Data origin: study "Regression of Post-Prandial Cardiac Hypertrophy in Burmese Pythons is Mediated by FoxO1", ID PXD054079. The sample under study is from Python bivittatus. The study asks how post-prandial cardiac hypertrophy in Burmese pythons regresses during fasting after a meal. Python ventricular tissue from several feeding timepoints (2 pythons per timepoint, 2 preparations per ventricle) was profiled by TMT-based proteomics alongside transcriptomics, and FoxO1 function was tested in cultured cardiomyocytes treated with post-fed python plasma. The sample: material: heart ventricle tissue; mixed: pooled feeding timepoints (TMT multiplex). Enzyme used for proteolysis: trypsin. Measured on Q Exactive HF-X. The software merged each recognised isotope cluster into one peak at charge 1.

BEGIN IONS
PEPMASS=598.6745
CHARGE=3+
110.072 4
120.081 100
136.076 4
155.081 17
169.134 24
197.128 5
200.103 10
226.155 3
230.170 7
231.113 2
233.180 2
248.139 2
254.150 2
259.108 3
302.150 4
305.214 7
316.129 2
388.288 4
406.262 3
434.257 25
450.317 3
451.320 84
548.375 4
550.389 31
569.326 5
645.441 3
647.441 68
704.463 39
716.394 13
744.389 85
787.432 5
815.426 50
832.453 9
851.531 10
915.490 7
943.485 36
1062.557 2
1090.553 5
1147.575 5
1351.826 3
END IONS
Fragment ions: {"y1 +K[+304.2071]": 451.320, "y2 +V": 550.389, "y3 +P": 647.441, "y4 +G": 704.463, "y5 +F": 851.531, "b1 +[+304.2071]-E": 434.257, "b3 +YF": 744.389, "b4 +A": 815.426, "b5 +Q": 943.485, "b6 +F": 1090.553, "b7 +G": 1147.575, "a1": 406.262, "a2": 569.326, "a3": 716.394, "a4": 787.432, "a5": 915.490, "a6": 1062.557, "internal-GP": 155.081, "internal-PV-28": 169.134, "internal-PV": 197.128, "internal-AQ": 200.103, "internal-GPV": 254.150, "internal-FGP": 302.150, "immonium F": 120.081, "immonium Y": 136.076, "intact tag": 305.214}
What it could be:
#1 [+304.2071]-EYFAQFGPVK[+304.2071] - 0.99
Mods: a TMTpro tag on the N-terminus and a TMTpro tag on K10
Molecular formula: C74[13C]14H130N14[15N]4O21
Calculated mass: 1793.0009 Da
Share of listed intensity explained: 93%
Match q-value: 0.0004